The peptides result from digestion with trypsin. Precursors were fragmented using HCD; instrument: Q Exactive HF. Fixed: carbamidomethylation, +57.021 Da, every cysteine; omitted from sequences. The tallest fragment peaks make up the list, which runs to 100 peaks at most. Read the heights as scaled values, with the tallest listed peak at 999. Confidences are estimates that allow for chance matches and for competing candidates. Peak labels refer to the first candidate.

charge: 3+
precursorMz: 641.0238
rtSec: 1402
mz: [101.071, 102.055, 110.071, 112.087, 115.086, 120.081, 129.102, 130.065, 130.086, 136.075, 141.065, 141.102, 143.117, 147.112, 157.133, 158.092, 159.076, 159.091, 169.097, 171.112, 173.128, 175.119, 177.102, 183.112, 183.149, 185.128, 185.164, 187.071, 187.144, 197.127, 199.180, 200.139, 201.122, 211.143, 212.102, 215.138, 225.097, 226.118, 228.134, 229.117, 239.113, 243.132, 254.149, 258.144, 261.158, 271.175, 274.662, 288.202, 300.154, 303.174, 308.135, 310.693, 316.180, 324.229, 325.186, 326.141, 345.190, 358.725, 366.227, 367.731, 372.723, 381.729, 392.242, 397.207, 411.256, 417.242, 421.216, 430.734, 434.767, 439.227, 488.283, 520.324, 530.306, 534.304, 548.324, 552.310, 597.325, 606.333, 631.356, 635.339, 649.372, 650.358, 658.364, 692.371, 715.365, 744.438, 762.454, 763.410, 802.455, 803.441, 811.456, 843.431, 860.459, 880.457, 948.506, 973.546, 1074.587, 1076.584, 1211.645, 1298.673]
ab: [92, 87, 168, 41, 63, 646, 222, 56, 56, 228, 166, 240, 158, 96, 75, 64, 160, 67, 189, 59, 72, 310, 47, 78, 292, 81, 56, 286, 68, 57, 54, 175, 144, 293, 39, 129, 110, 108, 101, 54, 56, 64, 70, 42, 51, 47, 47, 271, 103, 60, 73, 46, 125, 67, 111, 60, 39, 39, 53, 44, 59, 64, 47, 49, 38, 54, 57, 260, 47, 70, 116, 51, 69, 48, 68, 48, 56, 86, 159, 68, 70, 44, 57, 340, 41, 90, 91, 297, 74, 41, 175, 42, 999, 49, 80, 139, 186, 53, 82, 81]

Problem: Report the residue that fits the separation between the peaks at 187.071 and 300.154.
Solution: The interval measures 113.083 and matches leucine or isoleucine (L/I), residue mass 113.084.

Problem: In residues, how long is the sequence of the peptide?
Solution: It contains 18 residues.

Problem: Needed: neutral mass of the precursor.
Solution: 1920.050 Da, found by subtracting 1.00728 from the m/z and multiplying the difference by 3.

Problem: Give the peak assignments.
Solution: [(175.119, "y1"), (288.202, "y2"), (417.242, "y3"), (488.283, "y4"), (635.339, "y5"), (692.371, "y6"), (763.410, "y7"), (860.459, "y8"), (430.734, "y8(2+)"), (973.546, "y9"), (1074.587, "y10"), (1211.645, "y11"), (606.333, "y11(2+)"), (1298.673, "y12"), (811.456, "y15(2+)"), (187.071, "b2"), (300.154, "b3"), (397.207, "b4"), (948.506, "b9"), (158.092, "y1-17"), (271.175, "y2-17"), (843.431, "y8-17"), (597.325, "y11-18(2+)"), (802.455, "y15-18(2+)"), (159.076, "a2"), (141.102, "internal-PA-28"), (169.097, "internal-PA"), (173.128, "internal-LS-28"), (183.112, "internal-LS-18"), (183.149, "internal-LP-28"), (187.144, "internal-TL-28"), (197.127, "internal-TL-18"), (201.122, "internal-LS"), (211.143, "internal-LP"), (215.138, "internal-TL"), (225.097, "internal-SH"), (226.118, "internal-PAG"), (229.117, "internal-DL"), (239.113, "internal-HT"), (243.132, "internal-EL"), (324.229, "internal-LPL"), (411.256, "internal-PLLS"), (439.227, "internal-LSHT"), (102.055, "Imm-E"), (110.071, "Imm-H"), (112.087, "Imm-R-17"), (120.081, "Imm-F")]

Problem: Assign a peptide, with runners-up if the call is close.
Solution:
  ADLPLLSHTLPAGFAELR	near certain, 99%

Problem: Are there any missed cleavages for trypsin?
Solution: None were missed.

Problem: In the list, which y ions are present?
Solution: y1, y2, y3, y4, y5, y6, y7, y8, y9, y10, y11, y12 and y15.

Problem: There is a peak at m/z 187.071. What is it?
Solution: m/z 187.071 corresponds to b2, i.e. the first 2 residues (AD), charge 1+.

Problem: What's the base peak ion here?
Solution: You are looking at y8 at m/z 860.459, which corresponds to the last 8 residues (PAGFAELR), charge 1+.